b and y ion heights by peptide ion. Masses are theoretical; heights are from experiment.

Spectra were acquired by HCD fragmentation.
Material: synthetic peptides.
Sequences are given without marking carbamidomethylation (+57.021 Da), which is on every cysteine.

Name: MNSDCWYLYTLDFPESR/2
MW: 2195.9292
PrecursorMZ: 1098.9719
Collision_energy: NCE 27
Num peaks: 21
175.119 8 y1
246.091 14 b2
262.151 19 y2
333.123 6 b3
391.194 4 y3
448.150 11 b4
488.246 76 y4
608.180 7 b5
635.315 72 y5
750.342 46 y6
794.260 11 b6
863.426 30 y7
957.323 14 b7
964.473 80 y8
1070.407 9 b8
1127.537 100 y9
1233.470 5 b9
1240.621 71 y10
1403.684 62 y11
1589.763 14 y12
1749.794 5 y13

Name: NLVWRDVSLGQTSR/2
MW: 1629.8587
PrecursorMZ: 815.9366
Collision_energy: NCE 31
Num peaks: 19
175.119 83 y1
228.134 78 b2
262.151 11 y2
327.203 39 b3
548.279 33 y5
559.799 11 y10^2
652.839 17 y11^2
661.363 28 y6
669.383 17 b5
685.365 11 b12^2
702.373 17 y12^2
748.395 44 y7
784.410 89 b6
847.463 100 y8
883.478 11 b7
962.490 67 y9
1083.595 33 b9
1140.616 17 b10
1369.722 11 b12

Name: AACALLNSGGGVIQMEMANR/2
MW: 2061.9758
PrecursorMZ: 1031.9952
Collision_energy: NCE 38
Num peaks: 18
143.081 9 b2
175.119 48 y1
289.162 24 y2
303.112 100 b3
360.199 26 y3
374.149 65 b4
487.233 31 b5
491.239 54 y4
620.282 23 y5
751.323 25 y6
879.381 47 y7
992.465 45 y8
1148.555 22 y10
1205.577 11 y11
1262.598 62 y12
1349.630 56 y13
1463.673 69 y14
1576.757 36 y15